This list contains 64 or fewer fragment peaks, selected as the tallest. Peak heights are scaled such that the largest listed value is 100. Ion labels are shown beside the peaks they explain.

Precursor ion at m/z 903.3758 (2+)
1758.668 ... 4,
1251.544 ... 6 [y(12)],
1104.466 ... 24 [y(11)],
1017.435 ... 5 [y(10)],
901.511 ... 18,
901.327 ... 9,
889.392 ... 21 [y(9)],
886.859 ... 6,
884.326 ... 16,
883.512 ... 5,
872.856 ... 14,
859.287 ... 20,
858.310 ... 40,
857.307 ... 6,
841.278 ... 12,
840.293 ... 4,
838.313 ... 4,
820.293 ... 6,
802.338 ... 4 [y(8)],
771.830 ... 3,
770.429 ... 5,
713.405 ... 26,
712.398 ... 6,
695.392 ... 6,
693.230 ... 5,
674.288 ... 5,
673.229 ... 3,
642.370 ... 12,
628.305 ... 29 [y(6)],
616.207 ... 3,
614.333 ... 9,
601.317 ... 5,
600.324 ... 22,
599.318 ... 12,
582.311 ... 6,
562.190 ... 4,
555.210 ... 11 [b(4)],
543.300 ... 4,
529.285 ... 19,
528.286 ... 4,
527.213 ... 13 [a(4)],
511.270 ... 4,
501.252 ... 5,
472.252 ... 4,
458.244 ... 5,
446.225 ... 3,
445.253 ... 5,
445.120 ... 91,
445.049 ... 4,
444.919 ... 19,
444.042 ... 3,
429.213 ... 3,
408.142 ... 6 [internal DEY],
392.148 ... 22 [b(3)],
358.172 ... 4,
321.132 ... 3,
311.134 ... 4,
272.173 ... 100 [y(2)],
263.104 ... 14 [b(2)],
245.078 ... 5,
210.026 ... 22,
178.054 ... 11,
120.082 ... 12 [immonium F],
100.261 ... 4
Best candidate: FDEYFSQSCAPGSDPR
Posterior probability: 99%
PTMs: none | Elemental formula: C78H108N20O28S | Calculated mass: 1804.7363 Da | Error: +0.4 ppm | Matched intensity: 34% | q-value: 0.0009 | Protein match: Lactotransferrin (LTF, P02788) | Location: 504-519 | Taxon: Homo sapiens | Residues whose order the peaks leave open: F1-D2, C9-A10, P11-D14, P15-R16

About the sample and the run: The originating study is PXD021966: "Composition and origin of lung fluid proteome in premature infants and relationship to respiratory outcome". This sample is of Homo sapiens origin. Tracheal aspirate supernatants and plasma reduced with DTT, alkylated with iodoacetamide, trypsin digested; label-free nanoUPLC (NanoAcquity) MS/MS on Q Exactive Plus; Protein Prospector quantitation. Sample details: material: tracheal aspirate; clinical group: intubated premature infant with lung injury. Proteins were digested with trypsin. Fragmentation | HCD.